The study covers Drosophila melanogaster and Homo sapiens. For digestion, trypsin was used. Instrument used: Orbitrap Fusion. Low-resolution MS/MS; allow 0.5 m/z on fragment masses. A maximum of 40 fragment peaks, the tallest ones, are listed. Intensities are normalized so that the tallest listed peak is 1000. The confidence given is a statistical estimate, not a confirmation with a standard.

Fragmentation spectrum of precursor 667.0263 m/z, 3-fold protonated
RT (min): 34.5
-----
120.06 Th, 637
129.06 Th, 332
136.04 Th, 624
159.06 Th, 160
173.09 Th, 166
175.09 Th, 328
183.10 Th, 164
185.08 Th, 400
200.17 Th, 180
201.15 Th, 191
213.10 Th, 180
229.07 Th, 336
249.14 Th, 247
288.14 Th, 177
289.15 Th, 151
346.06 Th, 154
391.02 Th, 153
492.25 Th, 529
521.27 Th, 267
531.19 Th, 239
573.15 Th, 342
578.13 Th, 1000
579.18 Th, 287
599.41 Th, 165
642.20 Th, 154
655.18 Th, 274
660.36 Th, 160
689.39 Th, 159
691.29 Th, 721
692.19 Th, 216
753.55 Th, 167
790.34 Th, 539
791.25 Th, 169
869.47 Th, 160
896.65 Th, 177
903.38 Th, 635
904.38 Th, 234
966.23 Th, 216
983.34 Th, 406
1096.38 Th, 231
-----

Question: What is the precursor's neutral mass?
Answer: Applying (m/z − 1.00728) × 3 yields 1998.057 Da.

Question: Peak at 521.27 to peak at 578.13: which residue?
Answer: For a gap of 56.86, the match is glycine (G), with residue mass 57.02.

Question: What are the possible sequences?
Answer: IDGVEQLNNILVIGMTNR
Confidence in the match: confident

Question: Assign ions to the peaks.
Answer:
175.09	y1
201.15	a2
229.07	b2
346.06	y6^2
492.25	b9^2
521.27	y4
578.13	y5
579.18	y5 M+1
642.20	b6
655.18	b12^2
691.29	y6
692.19	y6 M+1
790.34	y7
791.25	y7 M+1
869.47	b8
903.38	y8
904.38	y8 M+1
983.34	b9
1096.38	b10

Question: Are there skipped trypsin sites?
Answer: Missed cleavages: none.